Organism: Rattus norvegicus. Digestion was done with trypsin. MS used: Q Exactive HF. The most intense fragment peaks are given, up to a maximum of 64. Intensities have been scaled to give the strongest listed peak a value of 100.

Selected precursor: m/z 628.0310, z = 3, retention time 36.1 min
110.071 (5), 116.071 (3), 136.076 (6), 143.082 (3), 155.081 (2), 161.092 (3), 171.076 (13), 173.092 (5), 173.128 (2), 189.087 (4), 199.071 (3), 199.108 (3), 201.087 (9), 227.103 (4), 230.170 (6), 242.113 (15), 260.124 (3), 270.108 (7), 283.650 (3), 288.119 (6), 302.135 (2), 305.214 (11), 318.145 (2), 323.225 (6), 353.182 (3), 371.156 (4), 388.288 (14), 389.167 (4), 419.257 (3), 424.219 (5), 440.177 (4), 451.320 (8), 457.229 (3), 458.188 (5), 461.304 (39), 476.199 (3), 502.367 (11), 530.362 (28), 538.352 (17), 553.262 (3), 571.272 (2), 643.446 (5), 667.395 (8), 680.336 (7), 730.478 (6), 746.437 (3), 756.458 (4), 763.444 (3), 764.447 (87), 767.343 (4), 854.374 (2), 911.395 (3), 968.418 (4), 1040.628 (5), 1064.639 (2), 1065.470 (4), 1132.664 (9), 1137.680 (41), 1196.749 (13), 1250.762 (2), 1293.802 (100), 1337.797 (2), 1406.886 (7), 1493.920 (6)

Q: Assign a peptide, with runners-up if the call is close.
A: STAESLPK[TMTpro]PESK[TMTpro], confident, 99%

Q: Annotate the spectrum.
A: 155.081 internal TA-H2O, 161.092 a2, 171.076 b2-H2O, 173.092 internal TA, 189.087 b2, 199.108 internal PE-CO, 201.087 internal AE, 227.103 internal PE, 242.113 b3-H2O, 260.124 b3, 270.108 internal AES-H2O, 288.119 internal AES, 302.135 internal TAE, 305.214 whole tag, 371.156 b4-H2O, 389.167 b4, 451.320 y1, 458.188 b5-H2O, 476.199 b5, 502.367 internal PK[TMTpro]-CO, 530.362 internal PK[TMTpro], 538.352 y2, 571.272 b6-H2O, 643.446 internal LPK[TMTpro], 667.395 y3, 730.478 internal SLPK[TMTpro], 746.437 y4-H2O, 756.458 internal PK[TMTpro]PE, 764.447 y4, 1196.749 y5, 1293.802 y6, 1406.886 y7, 1493.920 y8